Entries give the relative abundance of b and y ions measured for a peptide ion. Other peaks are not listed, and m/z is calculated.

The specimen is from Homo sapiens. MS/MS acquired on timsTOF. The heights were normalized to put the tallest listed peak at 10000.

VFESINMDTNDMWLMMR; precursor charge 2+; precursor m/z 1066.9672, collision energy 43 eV
437.20 (7256) "y(3)",
463.22 (8521) "b(4)",
550.28 (6128) "y(4)",
576.30 (10000) "b(5)",
736.36 (6621) "y(5)",
821.39 (2465) "b(7)",
867.40 (2253) "y(6)",
982.43 (2534) "y(7)",
1197.52 (2957) "y(9)",
1312.55 (4858) "y(10)",
1443.59 (3662) "y(11)",
1557.63 (2605) "y(12)"

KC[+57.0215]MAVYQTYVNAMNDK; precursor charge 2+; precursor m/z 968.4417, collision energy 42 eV
376.18 (6001) "y(3)",
578.26 (8921) "y(5)",
590.28 (10000) "b(5)",
692.30 (8462) "y(6)",
753.34 (5537) "b(6)",
791.37 (4460) "y(7)",
881.40 (5229) "b(7)",
954.43 (7998) "y(8)",
1244.58 (5078) "b(10)",
1346.60 (5078) "y(11)",
1516.71 (4922) "y(13)"

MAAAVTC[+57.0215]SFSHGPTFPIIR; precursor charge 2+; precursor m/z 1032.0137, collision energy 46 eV
345.16 (10000) "b(4)",
498.34 (8315) "y(4)",
843.51 (3474) "y(7)",
900.53 (6631) "y(8)",
1037.59 (4316) "y(9)",
1124.62 (4841) "y(10)",
1163.50 (3894) "b(11)",
1220.52 (5366) "b(12)",
1358.72 (4631) "y(12)"

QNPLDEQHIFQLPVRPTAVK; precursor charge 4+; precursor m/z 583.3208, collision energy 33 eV
434.27 (7827) "y(8)²⁺",
490.82 (4087) "y(9)²⁺",
628.38 (6348) "y(11)²⁺",
671.42 (2869) "y(6)",
684.92 (8174) "y(12)²⁺",
753.45 (6348) "y(13)²⁺",
825.37 (4956) "b(7)",
867.54 (4260) "y(8)",
939.52 (10000) "y(16)²⁺",
980.63 (6172) "y(9)",
1108.68 (5566) "y(10)"